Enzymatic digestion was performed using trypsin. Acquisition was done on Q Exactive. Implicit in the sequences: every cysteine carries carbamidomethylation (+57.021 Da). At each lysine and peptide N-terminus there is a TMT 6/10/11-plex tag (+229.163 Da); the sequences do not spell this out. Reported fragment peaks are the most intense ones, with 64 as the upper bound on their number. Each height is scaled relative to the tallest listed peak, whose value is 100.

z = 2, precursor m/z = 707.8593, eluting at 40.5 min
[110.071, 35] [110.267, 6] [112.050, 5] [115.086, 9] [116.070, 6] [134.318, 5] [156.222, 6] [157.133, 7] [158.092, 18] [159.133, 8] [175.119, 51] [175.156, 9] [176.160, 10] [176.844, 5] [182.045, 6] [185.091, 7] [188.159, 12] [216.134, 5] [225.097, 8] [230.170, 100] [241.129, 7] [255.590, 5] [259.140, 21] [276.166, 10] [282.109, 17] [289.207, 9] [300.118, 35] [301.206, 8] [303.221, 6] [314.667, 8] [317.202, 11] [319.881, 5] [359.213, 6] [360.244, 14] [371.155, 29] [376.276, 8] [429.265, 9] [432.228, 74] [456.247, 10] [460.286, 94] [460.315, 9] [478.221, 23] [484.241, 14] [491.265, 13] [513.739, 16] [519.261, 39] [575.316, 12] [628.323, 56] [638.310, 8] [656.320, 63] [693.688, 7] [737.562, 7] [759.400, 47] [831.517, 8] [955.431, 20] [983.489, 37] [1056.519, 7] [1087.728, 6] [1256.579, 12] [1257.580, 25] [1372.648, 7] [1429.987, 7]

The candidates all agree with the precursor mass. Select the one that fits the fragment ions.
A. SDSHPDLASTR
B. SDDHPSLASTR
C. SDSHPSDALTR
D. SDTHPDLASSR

(C)
Matched b and y ions per candidate: 8 for A, 5 for B, 13 for C and 4 for D.

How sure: 0.99
Annotated peaks: 175.119 y1, 276.166 y2, 460.286 y4, 575.316 y5, 759.400 y7, 983.489 y9, 317.202 b1, 432.228 b2, 519.261 b3, 656.320 b4, 955.431 b7, 478.221 b7²⁺, 513.739 b8²⁺, 158.092 y1-NH3, 259.140 y2-NH3, 638.310 b4-H2O, 289.207 a1, 491.265 a3, 628.323 a4, 185.091 PS internal, 225.097 SH internal, 282.109 PSD-H2O internal, 300.118 PSD internal, 371.155 PSDA internal, 484.241 PSDAL internal, 110.071 imm H, 230.170 intact tag